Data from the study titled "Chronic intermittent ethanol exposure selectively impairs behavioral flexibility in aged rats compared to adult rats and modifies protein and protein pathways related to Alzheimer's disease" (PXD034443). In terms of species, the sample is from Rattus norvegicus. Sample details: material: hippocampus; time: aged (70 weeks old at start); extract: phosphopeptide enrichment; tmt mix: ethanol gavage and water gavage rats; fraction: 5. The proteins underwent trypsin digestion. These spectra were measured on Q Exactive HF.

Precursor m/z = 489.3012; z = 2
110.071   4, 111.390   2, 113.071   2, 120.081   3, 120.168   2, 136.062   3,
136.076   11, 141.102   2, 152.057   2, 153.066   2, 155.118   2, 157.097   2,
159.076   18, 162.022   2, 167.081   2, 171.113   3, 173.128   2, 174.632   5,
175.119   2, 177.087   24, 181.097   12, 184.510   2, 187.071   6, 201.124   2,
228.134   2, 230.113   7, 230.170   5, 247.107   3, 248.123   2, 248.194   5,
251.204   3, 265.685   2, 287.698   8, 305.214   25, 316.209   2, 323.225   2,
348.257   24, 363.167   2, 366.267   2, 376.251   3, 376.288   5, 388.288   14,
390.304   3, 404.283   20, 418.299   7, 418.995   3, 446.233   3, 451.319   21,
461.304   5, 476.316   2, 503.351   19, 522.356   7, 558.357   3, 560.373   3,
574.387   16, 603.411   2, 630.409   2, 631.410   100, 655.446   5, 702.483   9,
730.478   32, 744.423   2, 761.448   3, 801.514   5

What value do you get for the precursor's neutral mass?
976.588 Da. Working: subtract the proton mass 1.00728 from the m/z, then multiply by 2.

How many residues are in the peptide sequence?
Its length is 8 residues.

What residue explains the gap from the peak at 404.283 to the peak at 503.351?
The distance between the peaks is 99.068, which fits the residue mass of valine (V), 99.068.

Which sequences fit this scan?
[TMTpro]-VVAGVASA
Assignment confidence: secure
Next best: n/a

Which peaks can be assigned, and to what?
b4 at 631.410, b5 at 730.478, cleaved tag at 305.214, y2 at 177.087, b1 at 404.283, b2 at 503.351, y2-H2O at 159.076, b3 at 574.387, a5 at 702.483, y3-H2O at 230.113, b6 at 801.514, a1 at 376.288, internal VA at 171.113, y3 at 248.123, internal GV at 157.097, internal VAG at 228.134, a4 at 603.411

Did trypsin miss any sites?
No site was missed.

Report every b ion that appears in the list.
b1, b2, b3, b4, b5 and b6.